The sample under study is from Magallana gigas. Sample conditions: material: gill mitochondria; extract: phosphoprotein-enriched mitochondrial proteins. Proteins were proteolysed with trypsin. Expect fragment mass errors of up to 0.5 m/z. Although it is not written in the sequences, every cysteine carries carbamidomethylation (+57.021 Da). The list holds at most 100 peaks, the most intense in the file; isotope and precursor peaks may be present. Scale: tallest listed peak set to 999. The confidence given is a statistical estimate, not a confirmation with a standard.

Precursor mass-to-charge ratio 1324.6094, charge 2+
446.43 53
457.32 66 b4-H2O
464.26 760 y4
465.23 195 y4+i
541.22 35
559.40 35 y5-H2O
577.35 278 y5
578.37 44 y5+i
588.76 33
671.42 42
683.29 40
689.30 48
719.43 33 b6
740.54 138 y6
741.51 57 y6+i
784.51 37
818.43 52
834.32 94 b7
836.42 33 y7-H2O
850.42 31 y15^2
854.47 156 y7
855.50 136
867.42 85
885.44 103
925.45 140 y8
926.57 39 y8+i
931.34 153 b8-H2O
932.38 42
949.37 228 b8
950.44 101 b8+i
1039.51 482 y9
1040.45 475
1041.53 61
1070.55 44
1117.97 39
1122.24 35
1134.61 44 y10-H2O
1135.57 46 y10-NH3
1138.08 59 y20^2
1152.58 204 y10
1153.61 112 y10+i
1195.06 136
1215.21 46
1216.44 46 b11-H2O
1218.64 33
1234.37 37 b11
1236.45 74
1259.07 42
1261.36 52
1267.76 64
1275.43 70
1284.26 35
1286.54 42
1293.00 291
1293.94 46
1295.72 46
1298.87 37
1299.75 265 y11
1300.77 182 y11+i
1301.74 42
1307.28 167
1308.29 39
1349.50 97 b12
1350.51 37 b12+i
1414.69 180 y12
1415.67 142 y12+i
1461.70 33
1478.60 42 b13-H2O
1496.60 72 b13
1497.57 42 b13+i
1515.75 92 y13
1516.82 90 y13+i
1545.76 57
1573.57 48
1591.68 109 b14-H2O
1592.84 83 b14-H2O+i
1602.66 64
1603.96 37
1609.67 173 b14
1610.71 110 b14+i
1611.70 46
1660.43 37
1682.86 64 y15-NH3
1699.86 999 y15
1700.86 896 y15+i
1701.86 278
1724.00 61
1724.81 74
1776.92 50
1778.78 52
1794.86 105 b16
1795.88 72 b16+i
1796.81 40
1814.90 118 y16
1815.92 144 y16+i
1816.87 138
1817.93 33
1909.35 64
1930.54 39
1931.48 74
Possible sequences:
- LM[+15.9949]LTEDDDPSTDFINANYLPGYK (prob. 0.99)
Mods: oxidation on M2; Calculated monoisotopic mass: 2647.2000 Da; Precursor mass error: +1.6 ppm; Observed mass: 2647.204 Da; Residues the ladder does not order: L1-L3, T4-D6, P9-S10, P20-K23